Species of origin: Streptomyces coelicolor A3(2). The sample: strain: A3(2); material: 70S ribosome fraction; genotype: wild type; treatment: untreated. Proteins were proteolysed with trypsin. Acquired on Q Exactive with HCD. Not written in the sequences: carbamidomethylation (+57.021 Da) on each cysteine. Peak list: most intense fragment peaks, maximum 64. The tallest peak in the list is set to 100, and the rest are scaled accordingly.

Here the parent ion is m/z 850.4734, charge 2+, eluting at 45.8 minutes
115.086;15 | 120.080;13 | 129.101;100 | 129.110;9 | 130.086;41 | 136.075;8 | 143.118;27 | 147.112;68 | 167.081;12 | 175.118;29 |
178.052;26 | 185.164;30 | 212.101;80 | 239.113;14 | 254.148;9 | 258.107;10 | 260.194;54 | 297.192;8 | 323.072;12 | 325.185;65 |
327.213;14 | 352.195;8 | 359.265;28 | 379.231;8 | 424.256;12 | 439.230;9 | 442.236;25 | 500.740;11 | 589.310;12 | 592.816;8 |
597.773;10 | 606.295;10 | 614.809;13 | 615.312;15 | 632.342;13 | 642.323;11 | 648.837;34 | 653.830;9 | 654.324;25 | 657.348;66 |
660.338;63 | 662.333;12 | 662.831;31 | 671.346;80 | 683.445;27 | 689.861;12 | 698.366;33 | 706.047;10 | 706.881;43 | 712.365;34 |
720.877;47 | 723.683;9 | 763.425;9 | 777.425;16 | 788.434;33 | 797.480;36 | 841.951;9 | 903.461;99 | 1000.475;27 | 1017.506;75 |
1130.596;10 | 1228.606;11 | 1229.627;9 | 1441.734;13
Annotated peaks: 120.08 imm F, 129.10 y1-H2O, 130.09 y1-NH3, 143.12 a2, 147.11 y1, 212.10 internal-NP, 260.19 y2, 325.19 internal-PNL, 327.21 b3, 359.27 y3, 424.26 internal-PNLV, 439.23 internal-NPNL, 442.24 b4, 500.74 b9-NH3++, 589.31 b5, 606.30 b11-NH3++, 614.81 b11++, 615.31 b11++ isotope, 642.32 b6-H2O, 660.34 b6, 662.33 b12-H2O++, 662.83 b12-NH3++, 671.35 b12++, 683.45 y6, 712.37 b13-NH3++, 720.88 b13++, 777.43 b14++, 788.43 b7, 797.48 y7, 841.95 parent-NH3++, 903.46 b8, 1000.48 b9-NH3, 1017.51 b9, 1228.61 b11
Proposed peptide: GLRDFAKDNPNLVIK
P(correct): 99%
Close rivals: n/a
Calculated monoisotopic mass: 1698.9417 Da; Matched intensity: 70%; Cleavages seen: 11 of 14; Source protein: Large ribosomal subunit protein uL10 (rplJ, P41103); Position in protein: 92-106; Species: Streptomyces coelicolor; Precursor neutral mass: 1698.932 Da; Order not fixed by the main ion series: G1-R3, P10-N11